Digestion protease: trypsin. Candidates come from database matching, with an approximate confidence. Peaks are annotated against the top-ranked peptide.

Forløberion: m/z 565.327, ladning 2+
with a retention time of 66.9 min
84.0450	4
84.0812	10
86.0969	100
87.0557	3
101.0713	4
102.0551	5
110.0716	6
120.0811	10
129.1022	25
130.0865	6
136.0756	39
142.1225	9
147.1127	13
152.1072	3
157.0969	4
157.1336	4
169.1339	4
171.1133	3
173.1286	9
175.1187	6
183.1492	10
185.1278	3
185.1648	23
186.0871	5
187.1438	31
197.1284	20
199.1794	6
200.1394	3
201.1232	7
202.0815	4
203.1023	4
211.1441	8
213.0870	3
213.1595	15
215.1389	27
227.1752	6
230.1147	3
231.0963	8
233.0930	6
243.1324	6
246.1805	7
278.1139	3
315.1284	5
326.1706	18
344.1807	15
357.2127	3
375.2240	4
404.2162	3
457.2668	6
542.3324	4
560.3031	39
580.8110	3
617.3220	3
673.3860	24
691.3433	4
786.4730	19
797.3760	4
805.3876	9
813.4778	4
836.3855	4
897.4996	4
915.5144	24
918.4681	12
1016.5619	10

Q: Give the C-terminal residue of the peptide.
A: K (lysine).

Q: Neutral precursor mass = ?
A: 1128.639 Da, i.e. (m/z − 1.00728) × 2.

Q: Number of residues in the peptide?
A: Residues: 10.

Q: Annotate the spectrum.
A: imm. L/I 86.0969 | y_5 560.3031 | a_2 187.1438 | b_2 215.1389 | y_1-H2O 129.1022 | y_6 673.3860 | y_8 915.5144 | b_2-H2O 197.1284 | y_7 786.4730 | b_3-H2O 326.1706 | b_3 344.1807 | y_1 147.1127 | y_9 1016.5619 | imm. K-NH3 84.0812 | int. TE 231.0963 | y_2 246.1805 | int. EL 243.1324 | int. LL-CO 199.1794 | int. LL 227.1752 | b_4 457.2668 | y_1-NH3 130.0865 | imm. E 102.0551 | int. GQ 186.0871 | int. GQE 315.1284 | imm. Q 101.0713 | imm. E-H2O 84.0450 | int. TE-CO 203.1023 | y_8-H2O 897.4996 | y_3 375.2240 | int. TE-H2O 213.0870 | y_3-H2O 357.2127 | int. LG 171.1133

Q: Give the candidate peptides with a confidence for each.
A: LTELLGQEVK
Confidence in the match: 0.99
Probably co-isolated: IVINMGVGEAK [z=2] - b_2 213.1595 | y_4 404.2162 | y_7 691.3433 | y_8 805.3876 | y_9 918.4681